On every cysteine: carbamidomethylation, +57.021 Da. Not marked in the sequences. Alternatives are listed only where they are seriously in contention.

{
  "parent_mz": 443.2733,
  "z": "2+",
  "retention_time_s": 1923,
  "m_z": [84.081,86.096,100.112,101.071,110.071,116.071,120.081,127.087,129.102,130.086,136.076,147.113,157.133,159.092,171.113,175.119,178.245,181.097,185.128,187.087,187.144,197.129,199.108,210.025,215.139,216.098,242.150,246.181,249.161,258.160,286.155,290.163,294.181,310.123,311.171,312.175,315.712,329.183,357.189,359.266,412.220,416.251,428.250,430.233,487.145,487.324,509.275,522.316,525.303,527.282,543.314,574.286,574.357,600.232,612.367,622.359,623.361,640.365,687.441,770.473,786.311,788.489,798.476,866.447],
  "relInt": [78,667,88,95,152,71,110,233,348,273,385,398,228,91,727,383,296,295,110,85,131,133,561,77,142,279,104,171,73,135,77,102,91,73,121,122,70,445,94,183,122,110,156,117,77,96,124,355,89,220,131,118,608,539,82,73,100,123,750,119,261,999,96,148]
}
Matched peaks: 147.113 [y1+], 246.181 [y2+], 359.266 [y3+], 487.324 [y4+], 574.357 [y5+], 687.441 [y6+], 788.489 [y7+], 199.108 [b2+], 527.282 [b5+], 640.365 [b6+], 129.102 [y1-H2O+], 130.086 [y1-NH3+], 770.473 [y7-H2O+], 181.097 [b2-H2O+], 294.181 [b3-H2O+], 509.275 [b5-H2O+], 622.359 [b6-H2O+], 171.113 [a2+], 612.367 [a6+], 187.144 [internal TI-CO], 197.129 [internal TI-H2O], 215.139 [internal TI], 216.098 [internal SQ], 242.150 [internal QL], 311.171 [internal ISQ-H2O], 329.183 [internal ISQ], 428.250 [internal SQLV], 430.233 [internal TISQ], 84.081 [imm. K-NH3], 86.096 [imm. L/I], 101.071 [imm. Q]
Interpretation: PTISQLVK
Probability: 0.99
Modifications: none; Mass error: -1.2 ppm; Matched intensity: 63%; Bond coverage: 7 of 7; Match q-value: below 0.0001; Protein match: Small ribosomal subunit protein uS12 (rpsL, A0A0H5B2T7); Protein positions: 2-9; Organism: Prevotella intermedia; Observed mass: 884.532 Da; Order taken from the database: none

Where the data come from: Sampled organism(s): Prevotella intermedia ATCC 25611 = DSM 20706. Sample conditions: strain: ATCC 25611. The protease here was trypsin. Which instrument? Orbitrap Fusion Lumos.